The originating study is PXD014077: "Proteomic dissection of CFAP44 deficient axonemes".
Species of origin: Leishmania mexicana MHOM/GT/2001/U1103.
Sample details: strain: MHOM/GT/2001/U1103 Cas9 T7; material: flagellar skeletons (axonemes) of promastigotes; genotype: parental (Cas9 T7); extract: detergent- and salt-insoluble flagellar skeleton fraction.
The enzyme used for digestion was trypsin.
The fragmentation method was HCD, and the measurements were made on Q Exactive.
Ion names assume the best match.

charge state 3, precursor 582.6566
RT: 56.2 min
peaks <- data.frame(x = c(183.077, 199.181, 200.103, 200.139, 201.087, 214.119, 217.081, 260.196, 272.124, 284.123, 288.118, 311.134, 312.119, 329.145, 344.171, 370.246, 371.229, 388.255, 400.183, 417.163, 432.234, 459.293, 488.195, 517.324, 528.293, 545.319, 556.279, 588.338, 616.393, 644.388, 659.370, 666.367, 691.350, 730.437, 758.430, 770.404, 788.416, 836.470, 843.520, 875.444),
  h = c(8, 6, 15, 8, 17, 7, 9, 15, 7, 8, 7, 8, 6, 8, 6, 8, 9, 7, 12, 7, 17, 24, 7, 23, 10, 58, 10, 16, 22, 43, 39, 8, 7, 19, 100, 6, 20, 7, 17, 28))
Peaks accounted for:
183.08 → internal EA-H2O
200.10 → internal AQ
201.09 → internal EA
214.12 → internal VN
217.08 → internal SE
260.20 → y2
272.12 → internal AEA
288.12 → internal SEA
311.13 → internal EAQ-H2O
329.15 → internal EAQ
344.17 → b3-NH3
370.25 → y3-H2O
371.23 → y3-NH3
388.26 → y3
400.18 → internal AEAQ
417.16 → internal SEAE
432.23 → b4
459.29 → y4
517.32 → a5
528.29 → b5-NH3
545.32 → b5
588.34 → y5
616.39 → a6
644.39 → b6
659.37 → y6
730.44 → a7
758.43 → b7
770.40 → y7-H2O
788.42 → y7
875.44 → y8
Peptide call: GRFALVNLSEAEAQIK [0.99]
Chemical formula: C77H128N22O24; Error: +0.5 ppm; Share of listed intensity explained: 87%; Cleavages seen: 11 of 15; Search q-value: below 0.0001; Residues the ladder does not order: G1-A4, I15-K16